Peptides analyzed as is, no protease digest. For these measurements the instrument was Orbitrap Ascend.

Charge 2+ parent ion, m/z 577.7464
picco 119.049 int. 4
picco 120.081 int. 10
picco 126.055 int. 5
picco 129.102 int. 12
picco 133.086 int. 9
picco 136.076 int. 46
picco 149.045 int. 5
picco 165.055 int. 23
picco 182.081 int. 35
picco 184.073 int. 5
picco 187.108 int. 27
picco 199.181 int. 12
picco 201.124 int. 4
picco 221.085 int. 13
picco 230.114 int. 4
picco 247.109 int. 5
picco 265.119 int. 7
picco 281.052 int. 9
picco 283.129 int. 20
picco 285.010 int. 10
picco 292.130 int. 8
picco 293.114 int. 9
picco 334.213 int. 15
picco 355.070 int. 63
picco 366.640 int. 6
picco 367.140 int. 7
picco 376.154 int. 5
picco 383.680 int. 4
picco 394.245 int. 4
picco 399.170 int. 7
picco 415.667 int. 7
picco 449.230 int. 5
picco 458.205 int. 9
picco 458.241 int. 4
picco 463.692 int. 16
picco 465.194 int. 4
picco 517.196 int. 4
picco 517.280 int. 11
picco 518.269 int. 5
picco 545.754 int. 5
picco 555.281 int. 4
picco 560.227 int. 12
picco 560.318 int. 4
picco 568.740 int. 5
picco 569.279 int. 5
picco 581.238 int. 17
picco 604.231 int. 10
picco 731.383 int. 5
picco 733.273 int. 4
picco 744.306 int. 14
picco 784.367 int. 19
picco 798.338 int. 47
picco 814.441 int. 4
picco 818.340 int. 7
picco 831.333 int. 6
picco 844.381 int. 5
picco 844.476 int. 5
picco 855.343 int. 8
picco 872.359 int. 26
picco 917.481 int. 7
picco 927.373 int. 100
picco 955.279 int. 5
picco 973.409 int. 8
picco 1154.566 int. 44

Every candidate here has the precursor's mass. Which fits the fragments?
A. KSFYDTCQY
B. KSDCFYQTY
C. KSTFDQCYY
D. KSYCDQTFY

B; KSDCFYQTY.

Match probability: 0.99
Assignments: {"120.081": "immonium F", "136.076": "immonium Y", "182.081": "y1", "265.119": "y2-H2O", "283.129": "y2", "568.740": "precursor-H2O(2+)", "581.238": "b5", "744.306": "b6", "855.343": "b7-NH3", "872.359": "b7", "973.409": "b8"}